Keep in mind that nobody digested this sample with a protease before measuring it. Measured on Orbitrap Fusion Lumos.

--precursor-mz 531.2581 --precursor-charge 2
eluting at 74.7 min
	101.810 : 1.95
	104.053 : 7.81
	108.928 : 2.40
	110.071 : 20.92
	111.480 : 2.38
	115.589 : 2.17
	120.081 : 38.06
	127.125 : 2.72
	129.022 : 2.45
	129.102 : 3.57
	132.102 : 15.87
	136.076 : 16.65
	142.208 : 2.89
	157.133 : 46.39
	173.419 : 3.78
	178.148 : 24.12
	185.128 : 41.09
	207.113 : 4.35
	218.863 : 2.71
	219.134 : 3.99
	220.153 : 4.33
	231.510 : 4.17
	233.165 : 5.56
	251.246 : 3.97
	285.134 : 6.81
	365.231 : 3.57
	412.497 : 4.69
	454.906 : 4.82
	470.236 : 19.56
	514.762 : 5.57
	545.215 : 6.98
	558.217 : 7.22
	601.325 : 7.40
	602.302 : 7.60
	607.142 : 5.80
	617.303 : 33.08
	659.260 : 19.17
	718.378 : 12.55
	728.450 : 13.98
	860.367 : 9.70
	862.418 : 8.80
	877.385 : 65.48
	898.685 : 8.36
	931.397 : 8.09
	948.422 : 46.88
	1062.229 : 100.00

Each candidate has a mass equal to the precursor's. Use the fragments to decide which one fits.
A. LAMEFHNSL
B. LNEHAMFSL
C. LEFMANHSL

Best fit: A
In terms of matched b and y ions, the counts are 7 for A, 3 for B and 4 for C.

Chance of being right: 99%
Interpreted peaks: 104.053 is Imm-M, 110.071 is Imm-H, 120.081 is Imm-F, 132.102 is y1, 157.133 is a2, 185.128 is b2, 219.134 is y2, 285.134 is int. FH, 470.236 is y4, 545.215 is int. MEFH, 617.303 is y5, 860.367 is y7-17, 877.385 is y7, 931.397 is y8-17, 948.422 is y8